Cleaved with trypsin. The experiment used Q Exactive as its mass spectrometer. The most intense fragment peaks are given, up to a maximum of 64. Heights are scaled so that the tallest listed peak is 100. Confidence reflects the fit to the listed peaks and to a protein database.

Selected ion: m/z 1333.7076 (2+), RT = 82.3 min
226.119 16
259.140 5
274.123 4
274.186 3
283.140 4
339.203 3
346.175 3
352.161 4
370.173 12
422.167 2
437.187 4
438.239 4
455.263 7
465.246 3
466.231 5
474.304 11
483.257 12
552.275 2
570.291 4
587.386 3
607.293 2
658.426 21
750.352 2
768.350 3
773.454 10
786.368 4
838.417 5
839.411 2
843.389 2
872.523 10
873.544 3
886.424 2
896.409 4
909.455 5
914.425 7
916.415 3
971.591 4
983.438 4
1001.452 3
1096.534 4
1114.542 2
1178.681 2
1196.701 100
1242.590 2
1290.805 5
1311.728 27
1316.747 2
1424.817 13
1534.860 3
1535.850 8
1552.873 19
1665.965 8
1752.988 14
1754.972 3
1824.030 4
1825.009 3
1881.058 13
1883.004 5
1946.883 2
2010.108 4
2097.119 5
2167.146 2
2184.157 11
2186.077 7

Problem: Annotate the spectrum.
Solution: 226.12: internal PQ | 274.19: y2 | 283.14: internal GPQ | 339.20: internal PQI | 352.16: b4-H2O | 370.17: b4 | 455.26: a5 | 465.25: b5-H2O | 466.23: b5-NH3 | 474.30: y4 | 483.26: b5 | 552.28: b6-H2O | 570.29: b6 | 587.39: y5 | 658.43: y6 | 768.35: b8-H2O | 773.45: y7 | 786.37: b8 | 843.39: b9 | 872.52: y8 | 886.42: a10 | 896.41: b10-H2O | 914.43: b10 | 971.59: y9 | 983.44: b11-H2O | 1001.45: b11 | 1096.53: b12-H2O | 1114.54: b12 | 1178.68: y11-H2O | 1196.70: y11 | 1242.59: b13 | 1311.73: y12 | 1424.82: y13 | 1534.86: y14-H2O | 1535.85: y14-NH3 | 1552.87: y14 | 1665.97: y15 | 1752.99: y16 | 1824.03: y17 | 1881.06: y18 | 2010.11: y19 | 2097.12: y20 | 2167.15: y21-NH3 | 2184.16: y21

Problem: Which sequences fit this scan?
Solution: SGPQISSEGASIQIDPQVVDAISLVR [firm, 99%]

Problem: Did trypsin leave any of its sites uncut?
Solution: No site was missed.

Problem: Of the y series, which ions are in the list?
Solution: y2, y4, y5, y6, y7, y8, y9, y11, y12, y13, y14, y15, y16, y17, y18, y19, y20 and y21.

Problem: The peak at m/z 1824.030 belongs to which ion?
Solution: m/z 1824.030 = y17; the last 17 residues (ASIQIDPQVVDAISLVR), charge 1+.